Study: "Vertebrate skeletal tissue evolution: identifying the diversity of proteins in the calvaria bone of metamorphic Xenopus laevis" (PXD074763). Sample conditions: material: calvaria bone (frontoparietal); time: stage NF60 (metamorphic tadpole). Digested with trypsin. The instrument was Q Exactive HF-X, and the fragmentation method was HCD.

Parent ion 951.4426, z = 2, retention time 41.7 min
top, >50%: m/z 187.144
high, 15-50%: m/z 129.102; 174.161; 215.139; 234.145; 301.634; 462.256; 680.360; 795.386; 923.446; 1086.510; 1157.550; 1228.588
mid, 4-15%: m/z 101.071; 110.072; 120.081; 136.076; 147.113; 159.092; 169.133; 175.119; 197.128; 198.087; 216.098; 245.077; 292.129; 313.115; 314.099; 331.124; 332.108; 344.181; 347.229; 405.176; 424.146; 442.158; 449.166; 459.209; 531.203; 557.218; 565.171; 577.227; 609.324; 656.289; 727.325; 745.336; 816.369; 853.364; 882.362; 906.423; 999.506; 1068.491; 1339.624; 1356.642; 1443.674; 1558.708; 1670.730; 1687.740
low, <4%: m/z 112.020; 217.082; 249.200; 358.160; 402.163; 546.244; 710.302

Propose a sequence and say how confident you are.
TIEDSQAAYQDAFDISK [confident]

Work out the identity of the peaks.
101.071 -> imm(Q); 120.081 -> imm(F); 129.102 -> y1-H2O+; 136.076 -> imm(Y); 147.113 -> y1+; 187.144 -> a2+; 197.128 -> b2-H2O+; 198.087 -> int(SQ-H2O); 215.139 -> b2+; 216.098 -> int(SQ); 217.082 -> int(ED-CO); 234.145 -> y2+; 245.077 -> int(ED); 292.129 -> int(YQ); 313.115 -> int(DSQ-H2O); 314.099 -> int(EDS-H2O); 331.124 -> int(DSQ); 332.108 -> int(EDS); 344.181 -> b3+; 347.229 -> y3+; 358.160 -> int(IED); 402.163 -> int(DSQA); 449.166 -> int(DAFD); 459.209 -> b4+; 462.256 -> y4+; 546.244 -> b5+; 609.324 -> y5+; 656.289 -> b6-H2O+; 680.360 -> y6+; 727.325 -> b7-H2O+; 745.336 -> b7+; 795.386 -> y7+; 816.369 -> b8+; 906.423 -> y8-NH3+; 923.446 -> y8+; 1068.491 -> y9-H2O+; 1086.510 -> y9+; 1157.550 -> y10+; 1228.588 -> y11+; 1339.624 -> y12-NH3+; 1356.642 -> y12+; 1443.674 -> y13+; 1558.708 -> y14+; 1670.730 -> y15-NH3+; 1687.740 -> y15+